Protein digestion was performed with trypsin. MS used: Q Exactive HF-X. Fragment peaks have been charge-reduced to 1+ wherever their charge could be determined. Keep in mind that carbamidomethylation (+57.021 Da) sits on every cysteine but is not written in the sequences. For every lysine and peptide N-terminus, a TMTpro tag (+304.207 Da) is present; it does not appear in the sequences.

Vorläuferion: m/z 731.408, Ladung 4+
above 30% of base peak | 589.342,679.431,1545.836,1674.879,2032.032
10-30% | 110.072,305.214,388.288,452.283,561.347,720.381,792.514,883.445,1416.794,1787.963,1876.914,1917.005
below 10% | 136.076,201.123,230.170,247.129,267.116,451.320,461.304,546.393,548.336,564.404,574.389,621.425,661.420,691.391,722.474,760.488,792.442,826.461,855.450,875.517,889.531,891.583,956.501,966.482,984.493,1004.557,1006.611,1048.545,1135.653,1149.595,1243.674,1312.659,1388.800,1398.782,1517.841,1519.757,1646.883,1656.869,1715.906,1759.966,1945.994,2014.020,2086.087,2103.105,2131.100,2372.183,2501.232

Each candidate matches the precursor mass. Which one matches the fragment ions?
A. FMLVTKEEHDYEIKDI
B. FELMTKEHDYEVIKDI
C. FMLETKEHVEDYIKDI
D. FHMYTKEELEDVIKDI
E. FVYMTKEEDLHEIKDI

D, i.e. FHMYTKEELEDVIKDI. Matched ions (b and y): 5 for A, 7 for B, 6 for C, 18 for D and 6 for E.

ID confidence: confident
Interpreted peaks:
110.072 imm. H
136.076 imm. Y
247.129 y2
305.214 intact tag
452.283 b1
546.393 internal-IK
548.336 internal-KD
561.347 a2
589.342 b2
661.420 y3-H2O
679.431 y3
691.391 internal-KEE
720.381 b3
760.488 internal-DVIK
792.442 internal-TKEE
792.514 y4
826.461 internal-YTKE
855.450 a4
883.445 b4
891.583 y5
956.501 a5
966.482 b5-H2O
984.493 b5
1006.611 y6
1135.653 y7
1388.800 a6
1398.782 b6-H2O
1416.794 b6
1517.841 a7
1545.836 b7
1646.883 a8
1656.869 b8-H2O
1674.879 b8
1759.966 a9
1787.963 b9
1917.005 b10
2014.020 b11-H2O
2032.032 b11
2103.105 a12
2131.100 b12